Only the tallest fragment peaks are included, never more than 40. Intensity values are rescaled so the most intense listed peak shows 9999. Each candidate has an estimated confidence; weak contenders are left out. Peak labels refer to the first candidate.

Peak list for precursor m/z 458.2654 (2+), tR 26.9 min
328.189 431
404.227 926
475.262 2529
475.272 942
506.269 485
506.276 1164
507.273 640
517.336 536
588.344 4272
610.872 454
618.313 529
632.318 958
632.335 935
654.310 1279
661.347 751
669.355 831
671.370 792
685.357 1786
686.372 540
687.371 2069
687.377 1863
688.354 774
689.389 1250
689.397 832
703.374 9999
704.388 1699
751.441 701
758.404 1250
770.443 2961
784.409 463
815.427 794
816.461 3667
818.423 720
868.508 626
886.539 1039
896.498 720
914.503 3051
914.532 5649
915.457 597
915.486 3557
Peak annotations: {"404.227": "y3 +TQR", "475.262": "y4 +A", "588.344": "y5 +L", "703.374": "y6 +D", "816.461": "y7 +I", "328.189": "b3 +VID", "685.357": "y6-H2O"}
Best hit: VIDLATQR
Assignment confidence: high
Modified residues: none
Molecular formula: C39H70N12O13
Monoisotopic mass: 914.5185 Da
Mass error: -2.5 ppm
Share of listed intensity explained: 36%
Cleavages seen: 5 of 7
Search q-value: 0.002
Organism: Chryseobacterium nematophagum
Order not shown by the fragments: T6-R8

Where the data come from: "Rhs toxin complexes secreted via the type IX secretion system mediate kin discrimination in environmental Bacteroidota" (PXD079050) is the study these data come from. Species of origin: Chryseobacterium nematophagum. Conditions of this sample: material: culture supernatant (secreted proteins); time: overnight culture; extract: TCA precipitation. The proteins underwent trypsin digestion. The peptides were measured on timsTOF HT.